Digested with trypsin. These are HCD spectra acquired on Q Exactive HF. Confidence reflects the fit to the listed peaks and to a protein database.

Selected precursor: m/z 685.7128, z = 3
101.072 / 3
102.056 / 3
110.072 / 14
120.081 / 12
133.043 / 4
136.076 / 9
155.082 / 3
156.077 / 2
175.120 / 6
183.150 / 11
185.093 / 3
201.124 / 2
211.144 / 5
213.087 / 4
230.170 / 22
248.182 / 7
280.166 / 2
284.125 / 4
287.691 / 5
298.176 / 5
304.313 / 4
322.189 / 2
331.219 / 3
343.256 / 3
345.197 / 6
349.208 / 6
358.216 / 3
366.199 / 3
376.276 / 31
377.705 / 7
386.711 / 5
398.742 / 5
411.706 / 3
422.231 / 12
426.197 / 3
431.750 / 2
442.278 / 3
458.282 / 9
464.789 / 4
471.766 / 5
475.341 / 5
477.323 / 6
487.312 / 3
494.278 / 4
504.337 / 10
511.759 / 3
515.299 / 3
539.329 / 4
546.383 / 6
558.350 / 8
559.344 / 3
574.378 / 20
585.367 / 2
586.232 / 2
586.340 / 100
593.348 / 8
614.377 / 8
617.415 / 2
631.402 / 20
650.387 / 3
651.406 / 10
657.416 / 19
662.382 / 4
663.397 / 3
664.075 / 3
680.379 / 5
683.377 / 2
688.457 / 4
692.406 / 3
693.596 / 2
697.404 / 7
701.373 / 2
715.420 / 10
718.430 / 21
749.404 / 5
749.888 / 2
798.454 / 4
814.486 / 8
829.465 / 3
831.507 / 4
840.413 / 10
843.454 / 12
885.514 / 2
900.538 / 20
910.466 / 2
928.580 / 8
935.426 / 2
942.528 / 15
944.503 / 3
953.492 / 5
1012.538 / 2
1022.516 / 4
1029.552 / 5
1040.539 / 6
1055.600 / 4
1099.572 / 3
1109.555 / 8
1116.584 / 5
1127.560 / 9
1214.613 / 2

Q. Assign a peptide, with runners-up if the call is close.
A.
* (tmt)-TYVSC(cam)LSSPLSGPTK(tmt), 99%

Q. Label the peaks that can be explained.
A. 133.04 [Imm-C(cam)] | 136.08 [Imm-Y] | 230.17 [intact tag] | 280.17 [SPL-H2O internal] | 287.69 [y3^2] | 298.18 [SPL internal] | 331.22 [b1] | 376.28 [y1] | 464.79 [y7^2] | 477.32 [y2] | 494.28 [b2] | 574.38 [y3] | 593.35 [b3] | 614.38 [y4-NH3] | 631.40 [y4] | 662.38 [b4-H2O] | 680.38 [b4] | 718.43 [y5] | 814.49 [y6-NH3] | 831.51 [y6] | 840.41 [b5] | 928.58 [y7] | 953.49 [b6] | 1012.54 [a7] | 1022.52 [b7-H2O] | 1040.54 [b7] | 1099.57 [a8] | 1109.56 [b8-H2O] | 1127.56 [b8]

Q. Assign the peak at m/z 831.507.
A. The signal at m/z 831.507 corresponds to y6, namely the last 6 residues (LSGPTK), charge 1+.

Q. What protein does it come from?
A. A-kinase anchor protein 1, mitochondrial (Akap1, O88884), residues 385 to 399.

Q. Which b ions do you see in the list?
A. b1, b2, b3, b4, b5, b6, b7 and b8.

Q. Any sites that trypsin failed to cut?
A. None present.